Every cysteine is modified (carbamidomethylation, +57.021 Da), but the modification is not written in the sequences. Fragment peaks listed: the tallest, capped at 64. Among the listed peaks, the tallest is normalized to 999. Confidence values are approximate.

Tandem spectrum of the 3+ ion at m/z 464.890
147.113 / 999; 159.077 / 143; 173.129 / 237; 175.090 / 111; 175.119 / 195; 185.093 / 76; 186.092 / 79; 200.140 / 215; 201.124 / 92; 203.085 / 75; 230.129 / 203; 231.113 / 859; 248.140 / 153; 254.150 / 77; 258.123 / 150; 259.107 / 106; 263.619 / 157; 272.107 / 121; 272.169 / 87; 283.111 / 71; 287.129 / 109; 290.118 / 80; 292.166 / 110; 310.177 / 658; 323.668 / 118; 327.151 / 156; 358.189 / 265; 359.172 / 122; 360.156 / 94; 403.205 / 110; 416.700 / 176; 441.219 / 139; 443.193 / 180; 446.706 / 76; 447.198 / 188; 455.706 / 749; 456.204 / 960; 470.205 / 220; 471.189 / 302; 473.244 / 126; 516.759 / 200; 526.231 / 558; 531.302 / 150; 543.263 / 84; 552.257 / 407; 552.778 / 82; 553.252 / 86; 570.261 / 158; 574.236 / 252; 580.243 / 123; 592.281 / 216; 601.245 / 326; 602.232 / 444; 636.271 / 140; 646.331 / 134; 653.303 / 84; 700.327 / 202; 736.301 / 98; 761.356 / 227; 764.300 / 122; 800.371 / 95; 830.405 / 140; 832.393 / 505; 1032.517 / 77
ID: GTMASIADDKNNR [confident, 99%]
Explained intensity: 17% | Cleavages seen: 10 of 12 | Protein's organism: Bombyx mori | Order not shown by the fragments: G1-T2
Peak assignments:
- b2, 159.077
- y1, 175.119
- b3-H2O, 272.107
- b3, 290.118
- y5^2+, 323.668
- y3, 403.205
- y7^2+, 416.700
- y8^2+, 473.244
- y9^2+, 516.759
- y4, 531.302
- b6-H2O, 543.263
- y5, 646.331
- y6, 761.356
- y7, 832.393
- y9, 1032.517

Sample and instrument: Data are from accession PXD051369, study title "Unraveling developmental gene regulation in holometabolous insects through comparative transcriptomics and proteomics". The analysed material came from Bombyx mori. Sample details: material: whole animal; time: pupa, day 3 post-pupation; stage: pupa. The enzyme used for digestion was trypsin. Instrument = Orbitrap Exploris 480; fragmentation = HCD.